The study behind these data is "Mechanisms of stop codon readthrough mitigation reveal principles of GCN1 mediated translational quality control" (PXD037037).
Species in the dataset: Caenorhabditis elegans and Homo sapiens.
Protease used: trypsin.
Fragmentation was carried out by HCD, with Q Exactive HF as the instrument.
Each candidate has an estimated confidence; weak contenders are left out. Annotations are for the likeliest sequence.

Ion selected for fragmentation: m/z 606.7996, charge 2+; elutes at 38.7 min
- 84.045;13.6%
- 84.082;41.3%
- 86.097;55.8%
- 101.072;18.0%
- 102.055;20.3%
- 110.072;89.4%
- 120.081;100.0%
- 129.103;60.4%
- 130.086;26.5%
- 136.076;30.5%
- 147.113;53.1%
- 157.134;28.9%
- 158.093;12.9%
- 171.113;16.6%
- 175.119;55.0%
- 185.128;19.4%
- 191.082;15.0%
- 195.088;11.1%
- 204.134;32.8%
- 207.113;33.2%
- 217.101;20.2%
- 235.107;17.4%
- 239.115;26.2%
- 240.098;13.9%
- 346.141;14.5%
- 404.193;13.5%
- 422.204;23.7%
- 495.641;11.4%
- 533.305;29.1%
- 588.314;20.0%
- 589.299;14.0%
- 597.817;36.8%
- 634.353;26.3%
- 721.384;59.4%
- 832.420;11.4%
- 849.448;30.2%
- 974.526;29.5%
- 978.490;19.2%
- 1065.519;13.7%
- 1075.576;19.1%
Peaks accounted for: 84.045 = E-18 immonium, 86.097 = L/I immonium, 101.072 = Q immonium, 102.055 = E immonium, 120.081 = F immonium, 158.093 = y1-17, 175.119 = y1, 207.113 = a2, 217.101 = b2-18, 235.107 = b2, 346.141 = b3-18, 533.305 = y5, 634.353 = y6, 721.384 = y7, 832.420 = y8-17, 849.448 = y8, 978.490 = y9, 1065.519 = y10
Top hit: FSEQSTGSTIR
Probability: 0.99
Also possible: none
PTMs: none | Formula: C50H81N15O20 | Monoisotopic mass: 1211.5782 Da | Error: +5.3 ppm | Share of listed intensity explained: 47% | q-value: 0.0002 | Protein's organism: Caenorhabditis elegans | Precursor neutral mass: 1211.585 Da | Stretches of unproven order: G7-I10